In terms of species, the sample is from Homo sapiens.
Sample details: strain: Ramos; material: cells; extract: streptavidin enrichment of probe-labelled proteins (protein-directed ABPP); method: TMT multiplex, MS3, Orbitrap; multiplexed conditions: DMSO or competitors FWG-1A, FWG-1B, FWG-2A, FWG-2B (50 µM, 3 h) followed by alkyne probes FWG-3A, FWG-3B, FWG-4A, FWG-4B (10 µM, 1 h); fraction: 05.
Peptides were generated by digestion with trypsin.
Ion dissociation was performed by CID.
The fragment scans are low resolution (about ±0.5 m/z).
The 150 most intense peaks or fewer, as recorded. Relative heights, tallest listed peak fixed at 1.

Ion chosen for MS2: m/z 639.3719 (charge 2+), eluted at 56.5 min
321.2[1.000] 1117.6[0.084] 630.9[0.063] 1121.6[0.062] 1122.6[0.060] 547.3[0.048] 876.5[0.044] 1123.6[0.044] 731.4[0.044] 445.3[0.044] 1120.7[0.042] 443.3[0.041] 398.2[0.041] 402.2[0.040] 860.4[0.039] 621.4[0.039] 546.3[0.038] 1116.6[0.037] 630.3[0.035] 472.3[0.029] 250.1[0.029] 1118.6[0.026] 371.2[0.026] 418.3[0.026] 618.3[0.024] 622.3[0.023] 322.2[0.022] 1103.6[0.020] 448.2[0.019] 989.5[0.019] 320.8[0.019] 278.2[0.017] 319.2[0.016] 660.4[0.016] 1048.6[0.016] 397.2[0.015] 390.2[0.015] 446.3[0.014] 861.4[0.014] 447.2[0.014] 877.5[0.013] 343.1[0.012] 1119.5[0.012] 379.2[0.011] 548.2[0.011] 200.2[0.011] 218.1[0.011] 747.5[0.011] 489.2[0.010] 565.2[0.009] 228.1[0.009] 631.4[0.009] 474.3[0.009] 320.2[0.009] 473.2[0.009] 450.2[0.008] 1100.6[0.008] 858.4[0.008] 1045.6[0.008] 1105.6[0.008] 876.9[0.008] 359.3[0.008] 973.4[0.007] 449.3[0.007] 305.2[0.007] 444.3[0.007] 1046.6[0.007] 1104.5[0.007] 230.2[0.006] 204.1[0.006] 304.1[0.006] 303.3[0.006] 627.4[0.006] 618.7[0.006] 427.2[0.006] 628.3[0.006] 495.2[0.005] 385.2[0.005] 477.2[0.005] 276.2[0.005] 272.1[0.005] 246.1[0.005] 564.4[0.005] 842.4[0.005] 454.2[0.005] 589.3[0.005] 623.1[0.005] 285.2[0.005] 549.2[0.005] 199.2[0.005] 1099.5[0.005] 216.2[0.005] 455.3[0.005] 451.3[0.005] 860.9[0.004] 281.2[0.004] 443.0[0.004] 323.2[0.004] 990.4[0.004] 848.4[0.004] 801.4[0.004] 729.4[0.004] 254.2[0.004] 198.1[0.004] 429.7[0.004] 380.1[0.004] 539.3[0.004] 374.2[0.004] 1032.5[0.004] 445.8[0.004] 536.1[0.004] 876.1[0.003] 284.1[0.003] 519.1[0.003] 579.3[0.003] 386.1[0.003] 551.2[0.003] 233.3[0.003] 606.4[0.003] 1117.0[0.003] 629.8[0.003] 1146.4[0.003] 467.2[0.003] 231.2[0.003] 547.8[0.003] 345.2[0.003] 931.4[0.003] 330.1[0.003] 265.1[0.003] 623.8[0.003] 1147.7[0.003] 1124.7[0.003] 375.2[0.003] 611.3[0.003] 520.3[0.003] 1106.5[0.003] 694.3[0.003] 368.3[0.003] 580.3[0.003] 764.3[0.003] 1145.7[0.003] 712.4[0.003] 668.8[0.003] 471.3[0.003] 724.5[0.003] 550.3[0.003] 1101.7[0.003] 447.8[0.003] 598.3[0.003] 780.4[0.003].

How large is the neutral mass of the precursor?
1276.729 Da, which is the difference m/z − 1.00728 multiplied by 2.

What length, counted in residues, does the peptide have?
Residue count: 8.

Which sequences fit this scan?
1. (+304.21)-IEISELNR [90%]

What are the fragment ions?
402.2 y_3, 418.3 b_1, 547.3 b_2, 618.3 y_5, 630.3 parent-H2O²⁺, 731.4 y_6, 860.4 y_7, 876.5 b_5, 1103.6 b_7, 1104.5 b_7 13C

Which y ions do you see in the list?
y3, y5, y6 and y7.

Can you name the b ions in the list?
b1, b2, b5 and b7.